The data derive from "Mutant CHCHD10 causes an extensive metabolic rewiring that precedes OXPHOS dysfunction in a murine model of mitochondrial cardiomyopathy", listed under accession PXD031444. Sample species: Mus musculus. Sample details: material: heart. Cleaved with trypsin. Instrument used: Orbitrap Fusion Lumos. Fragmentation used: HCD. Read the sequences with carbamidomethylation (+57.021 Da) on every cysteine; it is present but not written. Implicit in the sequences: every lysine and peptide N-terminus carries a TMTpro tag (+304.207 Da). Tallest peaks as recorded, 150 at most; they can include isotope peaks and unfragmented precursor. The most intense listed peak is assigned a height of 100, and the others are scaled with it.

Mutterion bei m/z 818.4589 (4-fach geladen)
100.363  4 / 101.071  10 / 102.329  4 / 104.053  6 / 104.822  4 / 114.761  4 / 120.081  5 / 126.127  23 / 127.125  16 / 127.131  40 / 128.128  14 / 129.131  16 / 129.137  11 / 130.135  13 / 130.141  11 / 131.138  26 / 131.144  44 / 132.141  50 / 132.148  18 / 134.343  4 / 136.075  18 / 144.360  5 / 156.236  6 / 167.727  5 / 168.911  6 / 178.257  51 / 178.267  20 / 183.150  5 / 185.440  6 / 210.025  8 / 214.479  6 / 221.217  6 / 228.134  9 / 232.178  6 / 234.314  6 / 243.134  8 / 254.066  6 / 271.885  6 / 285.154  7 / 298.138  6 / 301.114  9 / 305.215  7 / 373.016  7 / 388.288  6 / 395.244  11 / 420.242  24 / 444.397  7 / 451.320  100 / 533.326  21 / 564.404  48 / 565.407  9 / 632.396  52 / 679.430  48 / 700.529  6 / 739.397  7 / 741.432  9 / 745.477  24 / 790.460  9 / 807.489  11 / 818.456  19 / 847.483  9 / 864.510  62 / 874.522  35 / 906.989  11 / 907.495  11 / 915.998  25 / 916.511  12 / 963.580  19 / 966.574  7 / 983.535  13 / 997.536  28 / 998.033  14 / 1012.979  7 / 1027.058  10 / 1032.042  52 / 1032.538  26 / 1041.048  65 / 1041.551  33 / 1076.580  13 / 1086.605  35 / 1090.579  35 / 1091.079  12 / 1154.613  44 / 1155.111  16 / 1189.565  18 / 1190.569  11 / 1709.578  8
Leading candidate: DLVIEPDVRPAFSSYSVQVGQDLK
Probability correct: 90%
PTMs: only the fixed ones
Molecular formula: C135[13C]14H238N32[15N]4O45
Monoisotopic mass: 3269.7793 Da
Matched intensity: 80%
Neutral mass: 3269.806 Da
Residues the ladder does not order: P6-D7, V8-S14
What each peak is: 101.071: imm. Q; 120.081: imm. F; 126.127: tag reporter; 127.125: tag reporter; 127.131: tag reporter; 128.128: tag reporter; 129.131: tag reporter; 129.137: tag reporter; 130.135: tag reporter; 130.141: tag reporter; 131.138: tag reporter; 131.144: tag reporter; 132.141: tag reporter; 132.148: tag reporter; 136.075: imm. Y; 228.134: internal VQ; 243.134: internal IE; 285.154: internal QVG; 301.114: internal GQD; 305.215: whole tag; 395.244: y4-H2O(2+); 420.242: b1; 451.320: y1; 533.326: b2; 564.404: y2; 565.407: y2 isotope; 632.396: b3; 679.430: y3; 745.477: b4; 790.460: y4-NH3; 807.489: y4; 818.456: precursor(4+); 847.483: y5-NH3; 864.510: y5; 874.522: b5; 906.989: b14-H2O(2+); 907.495: b14-H2O(2+) isotope; 915.998: b14(2+); 963.580: y6; 997.536: b15(2+); 998.033: b15(2+) isotope; 1032.042: b16-H2O(2+); 1032.538: b16-H2O(2+) isotope; 1041.048: b16(2+); 1041.551: b16(2+) isotope; 1086.605: b7; 1090.579: b17(2+); 1091.079: b17(2+) isotope; 1154.613: b18(2+); 1155.111: b18(2+) isotope